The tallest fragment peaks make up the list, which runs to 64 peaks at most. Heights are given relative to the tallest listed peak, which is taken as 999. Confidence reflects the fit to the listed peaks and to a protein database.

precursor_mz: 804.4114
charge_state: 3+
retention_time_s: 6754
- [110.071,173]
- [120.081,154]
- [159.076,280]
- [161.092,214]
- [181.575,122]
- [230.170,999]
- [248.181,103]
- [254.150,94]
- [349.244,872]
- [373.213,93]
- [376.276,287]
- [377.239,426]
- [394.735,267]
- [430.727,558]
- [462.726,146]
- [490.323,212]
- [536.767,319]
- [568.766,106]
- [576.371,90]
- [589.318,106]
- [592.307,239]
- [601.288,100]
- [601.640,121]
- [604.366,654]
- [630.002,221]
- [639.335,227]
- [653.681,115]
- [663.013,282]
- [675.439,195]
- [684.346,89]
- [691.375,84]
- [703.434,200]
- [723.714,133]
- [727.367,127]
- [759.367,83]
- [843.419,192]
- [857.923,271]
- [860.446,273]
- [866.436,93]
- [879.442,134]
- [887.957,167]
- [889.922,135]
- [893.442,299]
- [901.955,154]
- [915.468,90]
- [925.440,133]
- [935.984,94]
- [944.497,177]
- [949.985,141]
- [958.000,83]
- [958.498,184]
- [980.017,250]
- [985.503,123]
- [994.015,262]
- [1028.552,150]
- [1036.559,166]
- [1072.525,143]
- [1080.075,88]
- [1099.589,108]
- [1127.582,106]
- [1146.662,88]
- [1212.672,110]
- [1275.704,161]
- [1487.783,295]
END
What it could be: {"[TMT6plex]-FM[Oxidation]ERDPDELRFNAIALSAA": "90%"}
Calculated mass: 2410.2154 Da | Cleavages seen: 5 of 18 | Measured neutral mass: 2410.212 Da
Marked peaks:
y2: 161.092
y11: 1146.662
y12: 1275.704
y14: 1487.783
b1: 377.239
b5^2: 462.726
b7^2: 568.766
y9-NH3: 860.446
b3-CH4SO: 589.318
b7-CH4SO: 1072.525
b10-NH3^2: 759.367
b12-NH3^2: 889.922
b13-NH3^2: 925.440
a1: 349.244
immonium F: 120.081
tag ion: 230.170

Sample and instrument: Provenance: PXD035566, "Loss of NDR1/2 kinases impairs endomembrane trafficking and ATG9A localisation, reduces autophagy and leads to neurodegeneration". In terms of species, the sample is from Mus musculus. The sample: strain: C57BL/6J background; material: hippocampus; time: postnatal day 20; extract: total proteome (phospho-enrichment flow-through), high-pH reversed-phase fraction; tmt mix: 5 control and 5 Ndr1/2 double knockout hippocampi; fraction: high-pH fraction 4. The protease here was trypsin. Which instrument and fragmentation? Orbitrap Eclipse and HCD.